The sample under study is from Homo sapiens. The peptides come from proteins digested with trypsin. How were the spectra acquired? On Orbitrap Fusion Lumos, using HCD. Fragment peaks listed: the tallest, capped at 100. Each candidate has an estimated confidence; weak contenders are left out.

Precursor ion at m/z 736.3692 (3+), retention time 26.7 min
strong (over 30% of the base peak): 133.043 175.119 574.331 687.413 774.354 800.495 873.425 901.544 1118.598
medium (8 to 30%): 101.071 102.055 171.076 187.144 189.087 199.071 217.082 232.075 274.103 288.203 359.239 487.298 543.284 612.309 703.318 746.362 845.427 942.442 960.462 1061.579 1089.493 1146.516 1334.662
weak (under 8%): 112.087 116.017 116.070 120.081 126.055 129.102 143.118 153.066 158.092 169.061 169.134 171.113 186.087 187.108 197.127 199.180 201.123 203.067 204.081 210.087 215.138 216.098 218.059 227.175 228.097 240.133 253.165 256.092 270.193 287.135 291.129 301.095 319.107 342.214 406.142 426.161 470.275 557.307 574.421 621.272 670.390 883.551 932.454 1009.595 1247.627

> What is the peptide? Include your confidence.
LRN(+0.98)SAC(+57.02)AVSEGC(+57.02)TLLSQALR
Probability correct: 0.95

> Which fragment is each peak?
immonium Q 101.071; immonium E 102.055; immonium R-NH3 112.087; immonium C(cam) 133.043; int(AV-CO) 143.118; y(1)-NH3 158.092; int(AV) 171.113; y(1) 175.119; int(VS) 187.108; int(TL-CO) 187.144; int(SE-CO) 189.087; int(TL-H2O) 197.127; int(SE-H2O) 199.071; int(LL-CO) 199.180; int(LS) 201.123; int(N(+0.98)S) 203.067; int(AC(+57.02)-CO) 204.081; int(TL) 215.138; int(SQ) 216.098; int(SE) 217.082; int(GC(+57.02)) 218.059; int(LL) 227.175; int(AC(+57.02)) 232.075; b(2)-NH3 253.165; int(N(+0.98)SA-H2O) 256.092; b(2) 270.193; int(N(+0.98)SA) 274.103; int(SQA) 287.135; y(2) 288.203; int(SAC(+57.02)-H2O) 301.095; int(SAC(+57.02)) 319.107; y(3)-NH3 342.214; y(3) 359.239; y(4)-NH3 470.275; y(4) 487.298; b(5) 543.284; y(5)-NH3 557.307; y(5) 574.331; y(6)-NH3 670.390; y(6) 687.413; b(6) 703.318; a(7) 746.362; b(7) 774.354; y(7) 800.495; a(8) 845.427; b(8) 873.425; y(8) 901.544; a(9) 932.454; b(9)-H2O 942.442; b(9) 960.462; y(9) 1061.579; b(10) 1089.493; y(10) 1118.598; b(11) 1146.516; y(11) 1247.627; y(12) 1334.662

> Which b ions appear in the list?
b2, b5, b6, b7, b8, b9, b10 and b11.

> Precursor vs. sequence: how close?
Calculation gives m/z 736.3684, hence an error of +1.1 ppm.